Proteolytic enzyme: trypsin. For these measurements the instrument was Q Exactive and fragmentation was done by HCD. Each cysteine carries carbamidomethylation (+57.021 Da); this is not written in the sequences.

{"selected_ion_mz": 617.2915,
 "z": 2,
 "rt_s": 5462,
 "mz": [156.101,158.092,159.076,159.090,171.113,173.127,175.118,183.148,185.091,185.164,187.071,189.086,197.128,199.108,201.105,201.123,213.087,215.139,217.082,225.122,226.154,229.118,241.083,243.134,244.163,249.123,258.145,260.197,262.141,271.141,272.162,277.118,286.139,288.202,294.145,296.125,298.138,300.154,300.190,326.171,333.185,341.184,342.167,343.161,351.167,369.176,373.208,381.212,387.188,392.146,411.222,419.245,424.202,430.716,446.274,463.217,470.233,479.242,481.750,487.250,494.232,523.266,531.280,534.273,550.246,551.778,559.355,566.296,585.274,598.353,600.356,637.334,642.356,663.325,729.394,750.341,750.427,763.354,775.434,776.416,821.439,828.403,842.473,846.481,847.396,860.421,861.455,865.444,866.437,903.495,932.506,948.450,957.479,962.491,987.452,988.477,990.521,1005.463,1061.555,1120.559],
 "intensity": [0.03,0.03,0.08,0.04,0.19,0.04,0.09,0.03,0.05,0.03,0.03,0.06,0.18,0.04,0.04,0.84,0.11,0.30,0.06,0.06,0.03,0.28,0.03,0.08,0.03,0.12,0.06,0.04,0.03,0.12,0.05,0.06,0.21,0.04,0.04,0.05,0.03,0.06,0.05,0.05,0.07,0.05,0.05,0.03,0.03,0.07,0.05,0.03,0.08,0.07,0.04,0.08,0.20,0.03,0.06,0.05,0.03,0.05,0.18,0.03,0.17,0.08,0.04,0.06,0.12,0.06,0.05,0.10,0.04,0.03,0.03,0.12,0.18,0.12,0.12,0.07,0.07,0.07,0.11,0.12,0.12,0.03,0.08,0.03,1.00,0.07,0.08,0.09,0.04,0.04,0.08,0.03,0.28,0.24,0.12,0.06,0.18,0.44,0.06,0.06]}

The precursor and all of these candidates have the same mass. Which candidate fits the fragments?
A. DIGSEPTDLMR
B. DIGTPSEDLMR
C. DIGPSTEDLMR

Option B. Compare the matched b and y ions: 7 for A, 12 for B and 9 for C.

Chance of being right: 99%
Ion assignments: {"158.092": "y1-NH3", "175.118": "y1", "201.123": "a2", "229.118": "b2", "258.145": "a3", "272.162": "int. IGT", "286.139": "b3", "343.161": "int. GTPS", "369.176": "b4-H2O", "387.188": "b4", "419.245": "y3", "424.202": "y7++", "494.232": "y9-H2O++", "534.273": "y4", "663.325": "y5", "750.341": "y6", "847.396": "y7", "948.450": "y8", "987.452": "y9-H2O", "1005.463": "y9"}